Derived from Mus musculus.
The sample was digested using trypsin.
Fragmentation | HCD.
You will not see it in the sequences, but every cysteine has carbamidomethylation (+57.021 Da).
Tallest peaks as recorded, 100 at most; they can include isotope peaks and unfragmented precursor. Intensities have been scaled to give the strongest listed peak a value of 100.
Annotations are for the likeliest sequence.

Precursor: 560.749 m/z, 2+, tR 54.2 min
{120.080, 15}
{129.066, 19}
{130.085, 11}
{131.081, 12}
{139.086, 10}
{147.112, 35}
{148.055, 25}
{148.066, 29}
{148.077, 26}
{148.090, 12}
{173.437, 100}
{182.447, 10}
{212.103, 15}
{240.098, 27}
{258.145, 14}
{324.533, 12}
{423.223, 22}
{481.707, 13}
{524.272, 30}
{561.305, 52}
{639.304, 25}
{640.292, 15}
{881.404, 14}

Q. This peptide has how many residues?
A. It contains 9 residues.

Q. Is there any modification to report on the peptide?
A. Yes. Reportable: cyclisation to pyroglutamate on the N-terminus.

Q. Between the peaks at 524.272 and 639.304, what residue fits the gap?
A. The separation is 115.032, consistent with aspartate (D) at residue mass 115.027.

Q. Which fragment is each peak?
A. 120.080 (immonium F), 130.085 (y1-NH3), 147.112 (y1), 212.103 (a2), 240.098 (b2), 258.145 (y2-H2O), 423.223 (y3), 524.272 (y4), 639.304 (y5), 881.404 (y7)

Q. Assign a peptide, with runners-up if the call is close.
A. {"[-17.0265]-QQNQDTFEK": 0.99}

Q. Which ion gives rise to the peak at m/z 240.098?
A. The ion b2 accounts for m/z 240.098: the first 2 residues (QQ), charge 1+.